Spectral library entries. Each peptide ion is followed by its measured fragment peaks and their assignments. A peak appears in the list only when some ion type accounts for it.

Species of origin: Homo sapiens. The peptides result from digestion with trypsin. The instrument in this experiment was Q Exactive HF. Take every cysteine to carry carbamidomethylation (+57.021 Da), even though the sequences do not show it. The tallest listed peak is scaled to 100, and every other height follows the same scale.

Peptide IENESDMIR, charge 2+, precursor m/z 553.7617
102.056; 13 "imm E"
175.119; 33 "y1"
215.139; 67 "a2"
243.133; 18 "b2"
244.094; 12 "int(EN)"
419.243; 53 "y3"
534.270; 8 "y4"
621.302; 16 "y5"
864.389; 100 "y7"
Probability correct: 0.99

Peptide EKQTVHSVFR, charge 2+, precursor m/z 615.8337
101.071; 17 "imm Q"
101.108; 10 "imm K"
110.072; 18 "imm H"
175.119; 62 "y1"
230.114; 13 "int(QT)"
240.134; 82 "b2-H2O"
258.143; 19 "b2"
386.204; 17 "b3"
478.755; 14 "y8-NH3(2+)"
508.287; 50 "y4"
551.312; 12 "y9(2+)"
606.823; 58 "p-H2O(2+)"
645.348; 100 "y5"
744.413; 48 "y6"
845.463; 95 "y7"
956.489; 21 "y8-NH3"
Probability correct: 0.99

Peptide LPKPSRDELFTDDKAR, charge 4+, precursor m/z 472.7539
102.056; 4 "imm E"
120.081; 57 "imm F"
175.119; 33 "y1"
179.117; 6 "y3-NH3(2+)"
183.150; 6 "a2"
187.629; 12 "y3(2+)"
236.629; 5 "y4-NH3(2+)"
245.143; 29 "y4(2+)"
246.156; 32 "y2"
353.180; 5 "y6(2+)"
374.251; 30 "y3"
462.252; 5 "b8(2+)"
489.275; 24 "y4"
517.258; 39 "y13(3+)"
559.953; 5 "y14(3+)"
585.264; 16 "int(PSRDE)"
604.301; 23 "y5"
698.347; 22 "int(PSRDEL)"
705.354; 23 "y6"
766.388; 20 "y13-H2O(2+)"
766.871; 11 "y13-NH3(2+)"
775.384; 100 "y13(2+)"
852.413; 11 "y7"
Probability correct: 0.99